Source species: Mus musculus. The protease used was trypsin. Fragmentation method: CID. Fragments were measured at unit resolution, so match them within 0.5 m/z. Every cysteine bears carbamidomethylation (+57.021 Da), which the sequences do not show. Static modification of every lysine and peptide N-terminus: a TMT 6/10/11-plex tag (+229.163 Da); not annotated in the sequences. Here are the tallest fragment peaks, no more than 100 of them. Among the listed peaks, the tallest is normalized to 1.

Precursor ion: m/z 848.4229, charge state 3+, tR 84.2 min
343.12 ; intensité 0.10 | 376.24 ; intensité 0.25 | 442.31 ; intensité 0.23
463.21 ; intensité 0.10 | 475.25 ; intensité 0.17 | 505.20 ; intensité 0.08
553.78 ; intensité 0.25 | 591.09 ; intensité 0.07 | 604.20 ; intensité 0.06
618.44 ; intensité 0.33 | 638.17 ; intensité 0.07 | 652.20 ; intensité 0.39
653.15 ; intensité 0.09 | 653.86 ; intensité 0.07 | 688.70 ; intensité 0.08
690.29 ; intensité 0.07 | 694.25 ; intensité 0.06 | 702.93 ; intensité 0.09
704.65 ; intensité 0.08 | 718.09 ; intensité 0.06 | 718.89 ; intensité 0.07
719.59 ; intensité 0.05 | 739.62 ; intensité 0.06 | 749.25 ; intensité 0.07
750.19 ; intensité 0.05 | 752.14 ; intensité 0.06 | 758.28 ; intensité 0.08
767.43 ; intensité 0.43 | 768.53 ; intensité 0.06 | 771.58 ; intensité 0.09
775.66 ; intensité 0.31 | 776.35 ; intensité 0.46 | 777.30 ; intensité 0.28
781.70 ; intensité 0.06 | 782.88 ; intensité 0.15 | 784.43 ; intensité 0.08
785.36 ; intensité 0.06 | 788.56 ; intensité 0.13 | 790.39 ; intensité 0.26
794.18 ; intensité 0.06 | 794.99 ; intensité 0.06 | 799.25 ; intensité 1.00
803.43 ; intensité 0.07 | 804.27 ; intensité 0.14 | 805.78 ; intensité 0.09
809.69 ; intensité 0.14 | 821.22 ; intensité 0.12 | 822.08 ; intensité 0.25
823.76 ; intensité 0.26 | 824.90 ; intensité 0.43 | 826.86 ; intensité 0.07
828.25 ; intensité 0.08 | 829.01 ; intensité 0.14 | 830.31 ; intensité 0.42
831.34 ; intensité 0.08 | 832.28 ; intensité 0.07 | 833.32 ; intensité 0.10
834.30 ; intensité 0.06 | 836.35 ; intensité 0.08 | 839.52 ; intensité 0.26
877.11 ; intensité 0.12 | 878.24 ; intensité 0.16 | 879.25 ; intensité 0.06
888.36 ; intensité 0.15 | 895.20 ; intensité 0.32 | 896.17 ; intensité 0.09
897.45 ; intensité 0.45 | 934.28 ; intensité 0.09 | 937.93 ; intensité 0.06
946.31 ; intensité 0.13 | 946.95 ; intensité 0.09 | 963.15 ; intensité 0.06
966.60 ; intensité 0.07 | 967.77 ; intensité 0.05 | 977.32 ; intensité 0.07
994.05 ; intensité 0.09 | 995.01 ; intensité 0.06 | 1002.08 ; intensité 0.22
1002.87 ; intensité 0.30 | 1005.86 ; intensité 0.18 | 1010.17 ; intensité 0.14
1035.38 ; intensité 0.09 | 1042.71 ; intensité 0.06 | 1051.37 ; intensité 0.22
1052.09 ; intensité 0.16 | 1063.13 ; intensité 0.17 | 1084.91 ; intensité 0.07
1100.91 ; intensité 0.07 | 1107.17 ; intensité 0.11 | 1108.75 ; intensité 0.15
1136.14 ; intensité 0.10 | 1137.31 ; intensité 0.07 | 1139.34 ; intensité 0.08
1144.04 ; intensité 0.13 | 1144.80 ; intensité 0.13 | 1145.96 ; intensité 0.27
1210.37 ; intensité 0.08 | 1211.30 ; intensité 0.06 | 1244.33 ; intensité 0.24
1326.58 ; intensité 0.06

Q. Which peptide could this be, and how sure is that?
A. {"LVPVERNS(+79.97)EAEDQDFEK": 0.99}

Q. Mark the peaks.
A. 776.35 = b12-H3PO4^2; 897.45 = b14-H3PO4^2; 824.90 = b12^2; 652.20 = y3; 618.44 = b9-H3PO4^2; 1002.87 = y14^2; 553.78 = b8-H3PO4^2; 376.24 = y1; 442.31 = b2; 1051.37 = y15^2; 946.31 = b14^2; 343.12 = b1; 702.93 = b10^2; 994.05 = y14-H2O^2; 1035.38 = b16-H3PO4^2; 653.15 = y3+i; 505.20 = y2; 653.86 = b10-H3PO4^2; 1100.91 = y16^2

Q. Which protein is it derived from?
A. Elongin-A (Eloa, Q8CB77), residues 75 to 91.

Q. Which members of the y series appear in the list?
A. y1, y2, y3, y14, y15 and y16.

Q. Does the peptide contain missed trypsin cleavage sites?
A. n = 1; after R6.

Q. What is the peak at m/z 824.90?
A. m/z 824.90 is identified as b12^2, representing the first 12 residues (LVPVERNSEAED), charge 2+.